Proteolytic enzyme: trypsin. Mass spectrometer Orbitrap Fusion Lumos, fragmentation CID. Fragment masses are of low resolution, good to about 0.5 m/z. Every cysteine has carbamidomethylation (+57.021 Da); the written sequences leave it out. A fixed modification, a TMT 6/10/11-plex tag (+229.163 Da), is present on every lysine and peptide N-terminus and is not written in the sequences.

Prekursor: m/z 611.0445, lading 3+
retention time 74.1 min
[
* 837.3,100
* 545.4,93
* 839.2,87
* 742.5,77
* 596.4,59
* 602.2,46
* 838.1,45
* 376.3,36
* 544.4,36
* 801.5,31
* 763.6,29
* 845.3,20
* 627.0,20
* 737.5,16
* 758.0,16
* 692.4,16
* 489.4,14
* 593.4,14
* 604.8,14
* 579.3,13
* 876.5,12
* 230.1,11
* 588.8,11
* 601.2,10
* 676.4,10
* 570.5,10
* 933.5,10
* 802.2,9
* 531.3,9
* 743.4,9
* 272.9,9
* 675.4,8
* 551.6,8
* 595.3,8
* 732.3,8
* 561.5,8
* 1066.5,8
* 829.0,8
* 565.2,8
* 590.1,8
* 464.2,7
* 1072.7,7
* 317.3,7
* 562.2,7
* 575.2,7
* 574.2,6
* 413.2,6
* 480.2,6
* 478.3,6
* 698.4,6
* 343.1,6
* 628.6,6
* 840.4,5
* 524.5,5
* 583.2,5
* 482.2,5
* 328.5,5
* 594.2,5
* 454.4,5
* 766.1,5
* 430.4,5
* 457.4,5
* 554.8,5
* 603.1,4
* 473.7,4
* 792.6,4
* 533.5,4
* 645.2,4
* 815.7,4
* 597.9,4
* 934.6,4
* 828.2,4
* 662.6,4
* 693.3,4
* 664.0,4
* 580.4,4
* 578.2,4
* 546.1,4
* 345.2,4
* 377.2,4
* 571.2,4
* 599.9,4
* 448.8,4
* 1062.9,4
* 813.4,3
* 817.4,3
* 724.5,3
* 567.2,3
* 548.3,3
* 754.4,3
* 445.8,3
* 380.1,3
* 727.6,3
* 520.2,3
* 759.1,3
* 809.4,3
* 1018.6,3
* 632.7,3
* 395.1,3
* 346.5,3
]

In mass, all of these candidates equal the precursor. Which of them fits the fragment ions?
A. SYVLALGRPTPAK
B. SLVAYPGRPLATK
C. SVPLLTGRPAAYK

The answer is A, SYVLALGRPTPAK.

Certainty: 99%
Peak assignments: {"272.9": "y3^2", "317.3": "b1", "376.3": "y1", "377.2": "y1 13C", "478.3": "y7^2", "480.2": "b2", "544.4": "y3", "545.4": "b8^2", "570.5": "y9^2", "579.3": "b3", "580.4": "b3 13C", "627.0": "y10^2", "676.4": "y11^2", "692.4": "b4", "693.3": "b4 13C", "724.5": "y5-H2O", "742.5": "y5", "743.4": "y5 13C", "758.0": "y12^2", "763.6": "b5", "876.5": "b6", "933.5": "b7", "934.6": "b7 13C"}